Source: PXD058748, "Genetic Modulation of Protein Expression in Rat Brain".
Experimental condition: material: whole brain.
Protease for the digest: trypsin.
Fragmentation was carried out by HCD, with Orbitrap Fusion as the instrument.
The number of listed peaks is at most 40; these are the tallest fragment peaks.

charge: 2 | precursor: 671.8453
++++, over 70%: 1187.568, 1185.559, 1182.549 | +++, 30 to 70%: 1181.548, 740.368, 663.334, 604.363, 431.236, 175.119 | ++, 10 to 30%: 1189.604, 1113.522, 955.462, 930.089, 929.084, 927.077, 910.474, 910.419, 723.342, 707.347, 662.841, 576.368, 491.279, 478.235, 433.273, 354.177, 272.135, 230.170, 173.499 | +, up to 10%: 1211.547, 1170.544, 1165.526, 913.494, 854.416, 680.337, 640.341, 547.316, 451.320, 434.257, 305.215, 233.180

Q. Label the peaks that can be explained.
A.
175.12	y1 +R
910.42	y7
433.27	b1 +(+304.21)-Q
547.32	b2 +N
707.35	b3 +C(+57.02)
854.42	b4 +F
955.46	b5 +T
272.14	y2-NH3
662.84	p-H2O++
663.33	p-NH3++
305.22	tag ion

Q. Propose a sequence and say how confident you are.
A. {"(+304.21)-QNC(+57.02)FTVNR": 0.99}
Likely also present: (+304.21)-EGIPPDQQR (2+, m/z 672.36): y3 431.24, b2 491.28, b3 604.36, y6 740.37, y8 910.47, b6 913.49